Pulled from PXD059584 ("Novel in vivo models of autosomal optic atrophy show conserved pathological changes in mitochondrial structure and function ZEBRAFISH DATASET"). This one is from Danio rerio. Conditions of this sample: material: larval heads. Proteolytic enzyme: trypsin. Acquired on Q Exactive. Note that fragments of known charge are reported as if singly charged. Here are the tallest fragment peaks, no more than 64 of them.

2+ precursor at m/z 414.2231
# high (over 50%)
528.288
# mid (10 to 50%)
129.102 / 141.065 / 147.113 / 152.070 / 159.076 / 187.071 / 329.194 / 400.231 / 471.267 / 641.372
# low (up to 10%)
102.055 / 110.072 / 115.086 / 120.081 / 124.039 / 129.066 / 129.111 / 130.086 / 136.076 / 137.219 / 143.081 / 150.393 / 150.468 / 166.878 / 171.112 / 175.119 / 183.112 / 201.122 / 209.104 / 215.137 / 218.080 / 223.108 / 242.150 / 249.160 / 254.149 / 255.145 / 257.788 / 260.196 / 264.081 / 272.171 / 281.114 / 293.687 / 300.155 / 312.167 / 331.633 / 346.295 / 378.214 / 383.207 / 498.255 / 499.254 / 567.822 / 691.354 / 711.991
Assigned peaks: y1 +R 175.119; y2 +P 272.171; y3 +G 329.194; y4 +A 400.231; y5 +A 471.267; y6 +G 528.288; y7 +L 641.372; b2 +GE 187.071; b3 +L 300.155; b6 +GAA 499.254; y2-NH3 255.145; y3-NH3 312.167; y4-NH3 383.207; a2 159.076; int. AA-CO 115.086; int. GA 129.066; int. AA 143.081; int. LG 171.112; int. LGA 242.150; imm(E) 102.055
Match: GELGAAGPR - confident
Molecular formula: C34H58N12O12; Theoretical neutral mass: 826.4297 Da; Mass error: +2.3 ppm; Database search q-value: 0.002; Source protein: Collagen alpha-1(V) chain isoform X2 (col5a1, A0AC58ICA1); Residues: 1037-1045; Protein's organism: Danio rerio; Residues whose order the peaks leave open: G1-E2